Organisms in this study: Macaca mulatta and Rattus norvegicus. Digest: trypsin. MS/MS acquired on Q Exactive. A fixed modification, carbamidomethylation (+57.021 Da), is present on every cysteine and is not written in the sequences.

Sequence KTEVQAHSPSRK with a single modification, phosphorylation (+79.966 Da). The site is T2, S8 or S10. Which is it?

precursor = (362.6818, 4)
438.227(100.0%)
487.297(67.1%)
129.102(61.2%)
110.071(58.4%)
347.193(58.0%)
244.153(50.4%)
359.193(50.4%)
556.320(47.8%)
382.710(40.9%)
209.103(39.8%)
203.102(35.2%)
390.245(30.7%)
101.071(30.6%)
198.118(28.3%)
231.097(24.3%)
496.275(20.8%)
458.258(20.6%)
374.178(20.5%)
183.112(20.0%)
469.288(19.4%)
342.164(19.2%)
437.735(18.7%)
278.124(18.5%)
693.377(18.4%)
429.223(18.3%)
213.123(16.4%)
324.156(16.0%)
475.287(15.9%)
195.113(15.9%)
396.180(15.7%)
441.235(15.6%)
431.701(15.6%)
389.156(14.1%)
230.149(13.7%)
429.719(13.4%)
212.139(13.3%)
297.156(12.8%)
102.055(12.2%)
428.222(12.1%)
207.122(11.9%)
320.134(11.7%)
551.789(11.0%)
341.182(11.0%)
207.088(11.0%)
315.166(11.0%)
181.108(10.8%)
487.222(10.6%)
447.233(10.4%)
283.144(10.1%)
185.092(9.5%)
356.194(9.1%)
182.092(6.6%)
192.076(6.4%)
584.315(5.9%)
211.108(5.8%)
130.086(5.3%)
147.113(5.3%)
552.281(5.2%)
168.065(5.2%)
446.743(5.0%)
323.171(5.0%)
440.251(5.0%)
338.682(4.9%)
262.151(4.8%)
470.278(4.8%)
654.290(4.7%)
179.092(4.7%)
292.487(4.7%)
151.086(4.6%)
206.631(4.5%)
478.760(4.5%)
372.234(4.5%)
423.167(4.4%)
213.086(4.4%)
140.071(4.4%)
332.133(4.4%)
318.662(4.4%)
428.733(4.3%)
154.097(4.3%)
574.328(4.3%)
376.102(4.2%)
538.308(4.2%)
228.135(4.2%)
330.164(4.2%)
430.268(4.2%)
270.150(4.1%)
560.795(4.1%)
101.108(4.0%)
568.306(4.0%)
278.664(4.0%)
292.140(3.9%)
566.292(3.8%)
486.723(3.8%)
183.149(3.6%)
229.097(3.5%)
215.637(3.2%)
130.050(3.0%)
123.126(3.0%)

Supporting ion data: y4++ at 244.153, y3 at 390.245 and y4 at 487.297. Fit: S8, not S10. Ion(s) b3 at 359.193, y6++ at 396.180 and b4 at 458.258: match for S8, no match for T2. The location is S8: KTEVQAHS[+79.9663]PSRK.

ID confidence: 0.99
Peak annotations: y1 = 147.113, y3 = 390.245, y4 = 487.297, y4++ = 244.153, y5 = 654.290, y6++ = 396.180, y7++ = 431.701, b2 = 230.149, b3 = 359.193, b4 = 458.258, y1-H2O = 129.102, y1-NH3 = 130.086, y3-H2O = 372.234, y4-H2O = 469.288, y5-H3PO4 = 556.320, y5-H3PO4++ = 278.664, y6-H3PO4 = 693.377, y6-H3PO4++ = 347.193, y7-H3PO4++ = 382.710, y8-H3PO4++ = 446.743, y8-H2O++ = 486.723, y9-H3PO4++ = 496.275, y10-H3PO4++ = 560.795, b2-H2O = 212.139, b2-NH3 = 213.123, b3-H2O = 341.182, b3-NH3 = 342.164, b4-H2O = 440.251, b4-NH3 = 441.235, b5-H2O = 568.306, a1 = 101.108, a4 = 430.268, int(AH-CO) = 181.108, int(PS) = 185.092, int(TE-CO) = 203.102, int(AH) = 209.103, int(TE-H2O) = 213.086, int(VQ) = 228.135, int(TE) = 231.097, int(TEV) = 330.164, int(AHS[+79.9663]) = 376.102, immonium Q = 101.071, immonium E = 102.055, immonium H = 110.071